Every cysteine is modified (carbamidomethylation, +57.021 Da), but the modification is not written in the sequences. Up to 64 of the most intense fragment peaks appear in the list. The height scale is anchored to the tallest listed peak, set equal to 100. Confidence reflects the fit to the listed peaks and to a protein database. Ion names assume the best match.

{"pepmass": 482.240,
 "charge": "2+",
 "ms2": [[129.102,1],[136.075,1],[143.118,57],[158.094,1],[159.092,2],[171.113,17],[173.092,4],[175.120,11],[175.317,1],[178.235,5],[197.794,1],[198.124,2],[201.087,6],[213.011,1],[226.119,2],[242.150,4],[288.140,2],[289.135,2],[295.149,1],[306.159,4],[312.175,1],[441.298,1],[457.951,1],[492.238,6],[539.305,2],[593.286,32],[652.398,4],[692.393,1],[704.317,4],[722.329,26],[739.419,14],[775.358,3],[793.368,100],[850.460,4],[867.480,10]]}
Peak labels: 175.120: y1; 306.159: y2; 492.238: y3; 593.286: y4; 722.329: y5; 793.368: y6; 171.113: b2; 242.150: b3; 158.094: y1-NH3; 289.135: y2-NH3; 288.140: y4-H2O++; 704.317: y5-H2O; 775.358: y6-H2O; 143.118: a2; 173.092: int. AE-CO; 201.087: int. AE; 159.092: immonium W
Likeliest peptide: GIAETWMR
Confidence: 99%
Theoretical neutral mass: 962.4644 Da
Matched intensity: 84%
Backbone bonds with an ion: 6 of 7
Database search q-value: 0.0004

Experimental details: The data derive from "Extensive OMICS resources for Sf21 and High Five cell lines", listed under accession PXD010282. Species in the dataset: Spodoptera frugiperda and Trichoplusia ni. The sample: strain: High Five; material: cells; extract: tryptic peptides, high pH reversed-phase prefractionated; method: MaxQuant Andromeda peak list, HCD FTMS. Digestion enzyme: trypsin. The peak lists were processed by MaxQuant, which moves fragments of known charge to their 1+ m/z.